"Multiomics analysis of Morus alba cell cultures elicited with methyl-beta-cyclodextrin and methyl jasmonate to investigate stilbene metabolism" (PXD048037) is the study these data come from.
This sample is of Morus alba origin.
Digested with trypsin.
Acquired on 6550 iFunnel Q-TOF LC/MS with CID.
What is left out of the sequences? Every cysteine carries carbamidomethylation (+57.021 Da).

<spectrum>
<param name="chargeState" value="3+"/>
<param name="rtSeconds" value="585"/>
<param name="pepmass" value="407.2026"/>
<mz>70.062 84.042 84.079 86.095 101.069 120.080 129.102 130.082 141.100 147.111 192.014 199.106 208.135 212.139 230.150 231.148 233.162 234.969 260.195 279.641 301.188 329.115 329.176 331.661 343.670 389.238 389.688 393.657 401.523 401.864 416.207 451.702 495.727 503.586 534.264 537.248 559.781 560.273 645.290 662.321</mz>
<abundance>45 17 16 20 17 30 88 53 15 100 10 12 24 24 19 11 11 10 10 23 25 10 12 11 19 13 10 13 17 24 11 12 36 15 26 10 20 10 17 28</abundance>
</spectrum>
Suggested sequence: TKAPCQNCLK
ID confidence: confident, 99%
Modified residues: only the fixed ones; Calculated mass: 1218.5849 Da; Bonds covered: 7 of 9; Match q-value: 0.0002; Protein match: Heat shock 70 kDa protein, mitochondrial (L484_014800, W9SKK5); Precursor neutral mass: 1218.586 Da
Assignments: 86.10 is imm. L/I, 129.10 is y1-H2O, 147.11 is y1, 212.14 is b2-H2O, 230.15 is b2, 260.20 is y2, 279.64 is b5^2+, 301.19 is b3, 343.67 is b6^2+, 401.52 is p-NH3^3+, 451.70 is y7-NH3^2+, 495.73 is y8^2+, 534.26 is y4, 537.25 is b9^2+, 559.78 is y9^2+, 645.29 is y5-NH3, 662.32 is y5